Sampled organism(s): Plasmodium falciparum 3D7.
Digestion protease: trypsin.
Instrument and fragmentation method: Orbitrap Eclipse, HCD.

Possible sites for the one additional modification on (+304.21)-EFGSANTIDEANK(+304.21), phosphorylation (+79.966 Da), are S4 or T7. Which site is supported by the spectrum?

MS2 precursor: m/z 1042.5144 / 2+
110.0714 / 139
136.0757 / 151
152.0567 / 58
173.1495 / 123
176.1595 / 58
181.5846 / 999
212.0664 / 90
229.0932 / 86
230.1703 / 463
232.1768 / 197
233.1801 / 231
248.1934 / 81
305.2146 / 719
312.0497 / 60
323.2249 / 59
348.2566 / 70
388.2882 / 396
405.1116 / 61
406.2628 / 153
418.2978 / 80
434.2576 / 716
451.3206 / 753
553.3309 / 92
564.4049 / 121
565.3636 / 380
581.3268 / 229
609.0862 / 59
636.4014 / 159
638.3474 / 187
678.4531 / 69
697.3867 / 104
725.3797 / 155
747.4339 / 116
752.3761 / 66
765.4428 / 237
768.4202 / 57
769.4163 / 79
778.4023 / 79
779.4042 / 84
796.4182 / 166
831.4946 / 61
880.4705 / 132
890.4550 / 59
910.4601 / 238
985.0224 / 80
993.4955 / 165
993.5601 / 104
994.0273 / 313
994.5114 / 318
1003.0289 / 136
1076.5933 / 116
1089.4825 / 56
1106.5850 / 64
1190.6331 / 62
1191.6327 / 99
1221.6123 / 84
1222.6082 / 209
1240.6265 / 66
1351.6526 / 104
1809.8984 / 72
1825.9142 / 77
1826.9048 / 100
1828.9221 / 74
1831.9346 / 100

A modification at T7 accounts for b(4) at 725.3797, b(5) at 796.4182 and b(6) at 910.4601, whereas one at S4 does not. The site is T7, and the peptide is written (+304.21)-EFGSANT(+79.97)IDEANK(+304.21).

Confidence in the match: 99%
Ions assigned: 305.2146 -> tag ion, 406.2628 -> a(1), 434.2576 -> b(1), 451.3206 -> y(1), 553.3309 -> a(2), 565.3636 -> y(2), 581.3268 -> b(2), 636.4014 -> y(3), 638.3474 -> b(3), 697.3867 -> a(4), 725.3797 -> b(4), 747.4339 -> y(4)-H2O, 765.4428 -> y(4), 768.4202 -> a(5), 778.4023 -> b(5)-H2O, 796.4182 -> b(5), 880.4705 -> y(5), 910.4601 -> b(6), 993.4955 -> b(7)-H3PO4, 993.5601 -> y(6), 1076.5933 -> y(7)-H3PO4, 1106.5850 -> b(8)-H3PO4, 1190.6331 -> y(8)-H3PO4, 1221.6123 -> b(9)-H3PO4